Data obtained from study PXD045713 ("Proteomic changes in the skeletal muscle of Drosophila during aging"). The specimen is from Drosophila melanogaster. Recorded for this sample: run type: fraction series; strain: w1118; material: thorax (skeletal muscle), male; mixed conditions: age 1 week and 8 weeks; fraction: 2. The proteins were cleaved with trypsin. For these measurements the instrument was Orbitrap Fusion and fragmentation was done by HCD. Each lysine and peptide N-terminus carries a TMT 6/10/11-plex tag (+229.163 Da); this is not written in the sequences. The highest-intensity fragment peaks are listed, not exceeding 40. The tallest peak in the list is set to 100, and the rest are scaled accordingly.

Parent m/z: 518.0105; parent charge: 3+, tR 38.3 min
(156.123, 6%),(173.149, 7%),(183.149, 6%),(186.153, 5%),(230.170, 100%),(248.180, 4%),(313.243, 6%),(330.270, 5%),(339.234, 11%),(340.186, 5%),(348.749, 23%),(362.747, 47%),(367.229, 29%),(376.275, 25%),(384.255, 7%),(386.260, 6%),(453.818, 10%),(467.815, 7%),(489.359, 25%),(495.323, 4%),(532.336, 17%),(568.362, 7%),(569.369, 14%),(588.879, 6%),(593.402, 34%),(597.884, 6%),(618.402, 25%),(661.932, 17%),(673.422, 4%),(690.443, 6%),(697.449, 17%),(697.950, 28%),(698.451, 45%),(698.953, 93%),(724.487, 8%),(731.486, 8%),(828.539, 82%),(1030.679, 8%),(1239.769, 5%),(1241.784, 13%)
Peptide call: HKPIELK
Reliability: firm, 99%
Could also be: n/a
PTMs: only the fixed ones | Theoretical neutral mass: 1551.0117 Da | Precursor error: -1.3 ppm | Share of listed intensity explained: 55% | Bond coverage: 6 of 6 | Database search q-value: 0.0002 | Source protein: Protein Obscurin (Obsc, A8DYP0) | Location: 670-676 | Observed mass: 1551.010 Da | Residues whose order the peaks leave open: none
Matched peaks: y1 = 376.275, y2 = 489.359, y3 = 618.402, y4 = 731.486, y5 = 828.539, y6²⁺ = 593.402, b1 = 367.229, b2 = 724.487, b2²⁺ = 362.747, b4²⁺ = 467.815, b5²⁺ = 532.336, b6²⁺ = 588.879, a1 = 339.234, PIE internal = 340.186, whole tag = 230.170